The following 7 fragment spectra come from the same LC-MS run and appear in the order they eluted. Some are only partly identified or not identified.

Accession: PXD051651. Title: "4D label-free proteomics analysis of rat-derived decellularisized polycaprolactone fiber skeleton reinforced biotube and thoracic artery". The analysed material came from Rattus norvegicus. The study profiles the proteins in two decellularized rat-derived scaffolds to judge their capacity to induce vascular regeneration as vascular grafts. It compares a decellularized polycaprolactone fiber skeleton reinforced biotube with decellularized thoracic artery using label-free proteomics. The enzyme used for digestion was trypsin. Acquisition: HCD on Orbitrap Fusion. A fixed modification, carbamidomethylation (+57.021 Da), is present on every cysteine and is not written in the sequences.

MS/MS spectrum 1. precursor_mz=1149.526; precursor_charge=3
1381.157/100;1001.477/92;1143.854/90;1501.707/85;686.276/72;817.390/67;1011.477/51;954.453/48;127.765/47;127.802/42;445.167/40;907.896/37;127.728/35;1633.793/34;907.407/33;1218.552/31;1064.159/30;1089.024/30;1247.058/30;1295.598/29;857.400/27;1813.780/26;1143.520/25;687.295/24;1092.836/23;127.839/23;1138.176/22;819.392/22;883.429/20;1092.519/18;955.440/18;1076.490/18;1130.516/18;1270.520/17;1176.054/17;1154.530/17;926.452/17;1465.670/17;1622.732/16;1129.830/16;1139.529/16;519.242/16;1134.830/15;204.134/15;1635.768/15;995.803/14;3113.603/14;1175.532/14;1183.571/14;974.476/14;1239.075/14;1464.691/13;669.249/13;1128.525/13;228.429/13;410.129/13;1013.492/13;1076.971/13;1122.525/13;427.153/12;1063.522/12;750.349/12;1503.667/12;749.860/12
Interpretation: GNSGEP[Oxidation]GAP[Oxidation]GNKGDTGAKGEP[Oxidation]GPAGVQGPP[Oxidation]GPAGEEGK (prob. 35%); another sequence or form (prob. 65%)
Observed mass: 3445.556 Da
Fragment assignments:
mz,ion
204.134,y2+
519.242,y5+
857.400,y9+
954.453,y10+
1011.477,y11+
1139.529,y12+
1295.598,y14+
1633.793,y18+
817.390,y18++
974.476,y21++
1089.024,y24++
1239.075,y27++
1381.157,y30++
1501.707,y33++
1130.516,y37+++
445.167,b5+
686.276,b8+
1270.520,b14+
1813.780,b20+
907.407,b20++
1076.490,b24++
1154.530,b26++
1218.552,b27++
1247.058,b28++
1464.691,b33++
1122.525,y12-NH3+
1001.477,y22-NH3++
427.153,b5-H2O+
669.249,b8-NH3+
1143.520,prec-H2O+++
1143.854,prec-NH3+++

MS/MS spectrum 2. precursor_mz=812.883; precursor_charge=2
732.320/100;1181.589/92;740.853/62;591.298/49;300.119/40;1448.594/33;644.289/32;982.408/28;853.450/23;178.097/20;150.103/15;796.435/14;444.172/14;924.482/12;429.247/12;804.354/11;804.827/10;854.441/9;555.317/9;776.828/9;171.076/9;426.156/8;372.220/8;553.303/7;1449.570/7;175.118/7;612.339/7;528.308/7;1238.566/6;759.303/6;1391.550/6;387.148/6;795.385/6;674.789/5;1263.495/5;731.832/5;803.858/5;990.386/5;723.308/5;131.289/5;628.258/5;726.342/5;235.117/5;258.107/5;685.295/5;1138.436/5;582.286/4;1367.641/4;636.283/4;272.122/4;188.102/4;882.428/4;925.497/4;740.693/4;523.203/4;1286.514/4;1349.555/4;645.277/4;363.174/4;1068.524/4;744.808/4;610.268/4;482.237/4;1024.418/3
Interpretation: GSP[Oxidation]GEP[Oxidation]GSAGP[Oxidation]AGPP[Oxidation]GLR (prob. 70%); another sequence or form (prob. 30%)
Observed mass: 1623.751 Da
Fragment assignments:
mz,ion
175.118,y1+
555.317,y5+
612.339,y6+
796.435,y8+
853.450,y9+
924.482,y10+
1068.524,y12+
1181.589,y13+
591.298,y13++
1367.641,y15+
740.853,y16++
258.107,b3+
444.172,b5+
582.286,y13-H2O++
426.156,b5-H2O+
804.354,prec-NH3++
300.119,internal P[Oxidation]GE
387.148,internal SP[Oxidation]GE

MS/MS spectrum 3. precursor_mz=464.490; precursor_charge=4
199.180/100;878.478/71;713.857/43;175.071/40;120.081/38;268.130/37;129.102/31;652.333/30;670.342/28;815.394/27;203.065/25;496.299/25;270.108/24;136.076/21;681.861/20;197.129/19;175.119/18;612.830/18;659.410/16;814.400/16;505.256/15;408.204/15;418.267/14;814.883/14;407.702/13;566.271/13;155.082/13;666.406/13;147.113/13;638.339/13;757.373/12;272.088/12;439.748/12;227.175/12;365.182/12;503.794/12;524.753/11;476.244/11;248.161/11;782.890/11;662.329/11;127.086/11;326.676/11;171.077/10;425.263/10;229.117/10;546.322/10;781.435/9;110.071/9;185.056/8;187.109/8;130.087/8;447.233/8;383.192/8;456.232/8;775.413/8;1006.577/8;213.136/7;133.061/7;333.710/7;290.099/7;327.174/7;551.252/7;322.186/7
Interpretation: LIDSSDAM[Oxidation]KPDGIAHIR (prob. 99%)
Monoisotopic mass: 1853.9305 Da
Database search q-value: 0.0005
Observed mass: 1853.931 Da
Residues whose order the peaks leave open: A7-M8, G12-I13, H15-I16
Fragment assignments:
mz,ion
175.119,y1+
425.263,y3+
213.136,y3++
496.299,y4+
666.406,y6+
333.710,y6++
781.435,y7+
878.478,y8+
439.748,y8++
1006.577,y9+
503.794,y9++
612.830,y11++
670.342,y12++
447.233,y12+++
713.857,y13++
476.244,y13+++
757.373,y14++
505.256,y14+++
814.883,y15++
227.175,b2+
681.861,y13-CH4SO++
782.890,y15-CH4SO++
199.180,a2+
175.071,internal SS
185.056,internal DS-H2O
203.065,internal DS
229.117,internal ID
270.108,internal PDG
272.088,internal DSS-H2O
290.099,internal DSS
322.186,internal IAH
383.192,internal PDGI
110.071,immonium H

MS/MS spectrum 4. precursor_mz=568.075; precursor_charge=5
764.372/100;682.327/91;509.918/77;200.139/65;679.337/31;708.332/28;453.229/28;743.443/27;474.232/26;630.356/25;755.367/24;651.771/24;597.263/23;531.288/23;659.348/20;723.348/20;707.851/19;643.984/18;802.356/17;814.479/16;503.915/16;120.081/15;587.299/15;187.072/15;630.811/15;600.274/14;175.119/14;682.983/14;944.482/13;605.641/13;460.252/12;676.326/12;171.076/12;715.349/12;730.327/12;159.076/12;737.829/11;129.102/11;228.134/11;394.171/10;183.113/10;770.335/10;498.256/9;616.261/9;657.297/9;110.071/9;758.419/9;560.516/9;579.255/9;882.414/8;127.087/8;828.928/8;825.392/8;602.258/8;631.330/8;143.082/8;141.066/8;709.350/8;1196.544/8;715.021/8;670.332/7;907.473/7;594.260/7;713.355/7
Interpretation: GEQGPAGPP[Oxidation]GFQGLP[Oxidation]GPSGTAGEVGKP[Oxidation]GER (prob. 35%); another sequence or form (prob. 65%)
Observed mass: 2835.339 Da
Fragment assignments:
mz,ion
175.119,y1+
474.232,y4+
659.348,y6+
758.419,y7+
944.482,y9+
587.299,y12++
630.811,y13++
679.337,y14++
453.229,y14+++
707.851,y15++
764.372,y16++
509.918,y16+++
715.021,y22+++
187.072,b2+
597.263,b7+
1196.544,b13+
670.332,y14-H2O++
755.367,y16-H2O++
579.255,b7-H2O+
159.076,a2+
143.082,internal P[Oxidation]G-CO
171.076,internal P[Oxidation]G
600.274,internal PP[Oxidation]GFQG
120.081,immonium F

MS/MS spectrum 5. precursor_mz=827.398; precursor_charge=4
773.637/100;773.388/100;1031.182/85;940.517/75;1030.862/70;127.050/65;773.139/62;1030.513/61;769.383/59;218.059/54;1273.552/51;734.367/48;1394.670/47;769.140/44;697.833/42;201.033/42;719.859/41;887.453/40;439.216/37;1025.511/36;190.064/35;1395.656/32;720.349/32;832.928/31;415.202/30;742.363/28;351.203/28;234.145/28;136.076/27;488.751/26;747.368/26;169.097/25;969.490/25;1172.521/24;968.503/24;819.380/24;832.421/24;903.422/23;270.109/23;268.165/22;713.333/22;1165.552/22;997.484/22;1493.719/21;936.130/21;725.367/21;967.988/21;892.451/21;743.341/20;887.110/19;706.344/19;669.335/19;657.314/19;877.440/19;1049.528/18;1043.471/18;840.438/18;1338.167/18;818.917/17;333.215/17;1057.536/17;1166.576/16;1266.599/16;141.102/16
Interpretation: GCPAVM[Oxidation]P[Oxidation]IDHVYGTLGIVGATTTQHYSDVSK (prob. 20%); GCP[Oxidation]AVM[Oxidation]PIDHVYGTLGIVGATTTQHYSDVSK (prob. 10%); GCP[Oxidation]AVMP[Oxidation]IDHVYGTLGIVGATTTQHYSDVSK (prob. 5%); another sequence or form (prob. 65%)
The fragments leave the site open.
Observed mass: 3305.563 Da
Fragment assignments, assuming the first:
mz,ion
234.145,y2+
333.215,y3+
1165.552,y10+
1266.599,y11+
1394.670,y13+
697.833,y13++
1493.719,y14+
747.368,y14++
832.421,y16++
967.988,y19++
1049.528,y20++
1338.167,y25++
892.451,y25+++
1030.513,y29+++
773.139,y29++++
218.059,b2+
190.064,a2+
268.165,internal PAV
415.202,internal PAVM[Oxidation]
136.076,immonium Y
773.388,y29++++ iso1
773.637,y29++++ iso2
832.928,y16++ iso1

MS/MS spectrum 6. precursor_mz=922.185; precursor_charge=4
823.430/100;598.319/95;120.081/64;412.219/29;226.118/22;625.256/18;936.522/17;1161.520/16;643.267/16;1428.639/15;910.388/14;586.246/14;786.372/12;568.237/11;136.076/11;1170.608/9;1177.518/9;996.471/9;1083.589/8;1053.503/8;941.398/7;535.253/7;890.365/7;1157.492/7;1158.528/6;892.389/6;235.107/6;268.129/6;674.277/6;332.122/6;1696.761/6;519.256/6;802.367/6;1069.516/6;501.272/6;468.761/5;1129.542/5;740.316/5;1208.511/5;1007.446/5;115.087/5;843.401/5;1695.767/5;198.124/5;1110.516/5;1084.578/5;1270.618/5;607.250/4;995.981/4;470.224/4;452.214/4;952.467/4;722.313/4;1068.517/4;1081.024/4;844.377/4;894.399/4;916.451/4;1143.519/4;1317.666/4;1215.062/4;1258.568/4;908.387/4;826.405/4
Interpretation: TGDSGPAGPP[Oxidation]GPPGPP[Oxidation]GPP[Oxidation]GPPSGGYDFSFLPQPPQEK (prob. 35%); another sequence or form (prob. 65%)
Observed mass: 3684.711 Da
Fragment assignments:
mz,ion
501.272,y4+
598.319,y5+
823.430,y7+
412.219,y7++
936.522,y8+
468.761,y8++
1083.589,y9+
1170.608,y10+
995.981,y18++
1081.024,y20++
1129.542,y21++
586.246,b7+
643.267,b8+
740.316,b9+
910.388,b11+
1007.446,b12+
1161.520,b14+
1258.568,b15+
1428.639,b17+
1695.767,b20+
568.237,b7-H2O+
625.256,b8-H2O+
722.313,b9-H2O+
892.389,b11-H2O+
1143.519,b14-H2O+
198.124,internal PQ-CO
226.118,internal PQ
235.107,internal FS
268.129,internal GPP[Oxidation]
452.214,internal PPQE
519.256,internal PP[Oxidation]GPPG
535.253,internal PP[Oxidation]GPP[Oxidation]G
120.081,immonium F
136.076,immonium Y
1696.761,b20+ iso1

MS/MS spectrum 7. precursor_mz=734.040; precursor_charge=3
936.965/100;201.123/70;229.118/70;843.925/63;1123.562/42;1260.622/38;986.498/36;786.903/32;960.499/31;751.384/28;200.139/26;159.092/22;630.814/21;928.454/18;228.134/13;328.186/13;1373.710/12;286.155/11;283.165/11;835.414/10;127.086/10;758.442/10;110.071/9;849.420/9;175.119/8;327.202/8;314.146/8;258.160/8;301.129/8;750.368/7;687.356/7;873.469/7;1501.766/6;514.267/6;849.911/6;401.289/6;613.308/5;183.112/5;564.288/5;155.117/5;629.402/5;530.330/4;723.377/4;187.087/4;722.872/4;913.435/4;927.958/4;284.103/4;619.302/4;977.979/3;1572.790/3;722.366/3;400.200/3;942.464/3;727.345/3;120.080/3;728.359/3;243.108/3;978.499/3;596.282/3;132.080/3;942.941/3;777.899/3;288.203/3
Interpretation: N[Deamidated]LVWNAGALHYSDEVEIIR (prob. 95%)
Monoisotopic mass: 2199.0960 Da
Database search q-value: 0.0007
Observed mass: 2199.098 Da
Residues whose order the peaks leave open: N1-L2
Fragment assignments:
mz,ion
175.119,y1+
288.203,y2+
401.289,y3+
530.330,y4+
629.402,y5+
758.442,y6+
873.469,y7+
960.499,y8+
1123.562,y9+
1260.622,y10+
630.814,y10++
1373.710,y11+
687.356,y11++
722.872,y12++
1501.766,y13+
751.384,y13++
1572.790,y14+
786.903,y14++
843.925,y15++
936.965,y16++
986.498,y17++
229.118,b2+
328.186,b3+
514.267,b4+
777.899,y14-H2O++
835.414,y15-NH3++
927.958,y16-H2O++
928.454,y16-NH3++
977.979,y17-NH3++
201.123,a2+
728.359,prec-NH3+++
243.108,internal NAG
258.160,internal VW-CO
286.155,internal VW
301.129,internal WN
314.146,internal NAGA
400.200,internal VWN
110.071,immonium H
159.092,immonium W
723.377,y12++ iso1